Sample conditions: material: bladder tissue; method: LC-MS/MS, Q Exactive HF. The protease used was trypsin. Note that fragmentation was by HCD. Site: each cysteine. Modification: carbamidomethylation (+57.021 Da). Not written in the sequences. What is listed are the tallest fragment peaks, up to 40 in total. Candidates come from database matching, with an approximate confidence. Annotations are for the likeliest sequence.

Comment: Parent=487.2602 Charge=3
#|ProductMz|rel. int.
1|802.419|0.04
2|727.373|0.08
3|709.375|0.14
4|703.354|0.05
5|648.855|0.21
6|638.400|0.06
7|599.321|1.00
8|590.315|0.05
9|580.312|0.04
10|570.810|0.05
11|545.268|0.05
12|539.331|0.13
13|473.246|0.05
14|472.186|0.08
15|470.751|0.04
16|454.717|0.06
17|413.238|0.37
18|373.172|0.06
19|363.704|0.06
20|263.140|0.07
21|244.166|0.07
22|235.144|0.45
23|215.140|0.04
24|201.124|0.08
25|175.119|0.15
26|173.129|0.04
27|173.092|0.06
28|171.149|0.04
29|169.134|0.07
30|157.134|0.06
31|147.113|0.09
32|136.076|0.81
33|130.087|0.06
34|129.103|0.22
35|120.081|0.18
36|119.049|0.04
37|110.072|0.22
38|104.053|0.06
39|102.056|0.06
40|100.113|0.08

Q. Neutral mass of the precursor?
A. It comes to 1458.759 Da, via (m/z − 1.00728) × 3.

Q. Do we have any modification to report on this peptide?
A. The answer is no.

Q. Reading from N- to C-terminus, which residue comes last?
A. R (arginine).

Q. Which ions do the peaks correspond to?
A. 136.076 = Imm-Y, 173.129 = int SL-CO, 175.119 = y1, 201.124 = int SL, 235.144 = a2, 263.140 = b2, 363.704 = y6(2+), 373.172 = int GSLD, 413.238 = y7(2+), 470.751 = y8(2+), 473.246 = y4, 570.810 = y10(2+), 590.315 = y11-H2O(2+), 599.321 = y11(2+), 648.855 = y12(2+), 709.375 = y6-NH3

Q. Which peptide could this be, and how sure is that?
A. YVGSLDVPRPNSR (confident, 99%)

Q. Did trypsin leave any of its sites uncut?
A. Zero.